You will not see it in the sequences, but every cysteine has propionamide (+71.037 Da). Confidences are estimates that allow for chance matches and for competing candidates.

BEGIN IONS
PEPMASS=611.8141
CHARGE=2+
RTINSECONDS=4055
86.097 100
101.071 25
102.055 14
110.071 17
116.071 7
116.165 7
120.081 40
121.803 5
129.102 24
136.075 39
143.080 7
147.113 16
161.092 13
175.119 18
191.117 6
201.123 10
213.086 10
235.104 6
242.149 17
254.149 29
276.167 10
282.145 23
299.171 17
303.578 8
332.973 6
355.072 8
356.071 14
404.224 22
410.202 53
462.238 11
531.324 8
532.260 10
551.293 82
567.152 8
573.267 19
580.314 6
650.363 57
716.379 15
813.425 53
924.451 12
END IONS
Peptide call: (pyro)-QGIQYVFQTR
Reliability: 0.99
Modified residues: cyclisation to pyroglutamate on the N-terminus; Chemical formula: C56H83N15O16; Error: -0.5 ppm; Cleavages seen: 7 of 9; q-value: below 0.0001; Protein: Alanine--glyoxylate aminotransferase (AGXT, A7MBF1); Observed mass: 1221.614 Da
Labelled peaks:
175.119 → y1
276.167 → y2
404.224 → y3
551.293 → y4
650.363 → y5
813.425 → y6
282.145 → b3
410.202 → b4
573.267 → b5
924.451 → y7-NH3
462.238 → y7-H2O++
254.149 → a3
242.149 → internal IQ
299.171 → internal GIQ
86.097 → immonium L/I
101.071 → immonium Q
120.081 → immonium F
136.075 → immonium Y

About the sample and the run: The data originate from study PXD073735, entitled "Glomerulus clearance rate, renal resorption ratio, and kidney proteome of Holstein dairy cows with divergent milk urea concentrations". Sample source (organism): Bos taurus. The proteins were cleaved with trypsin. For these measurements the instrument was Q Exactive HF.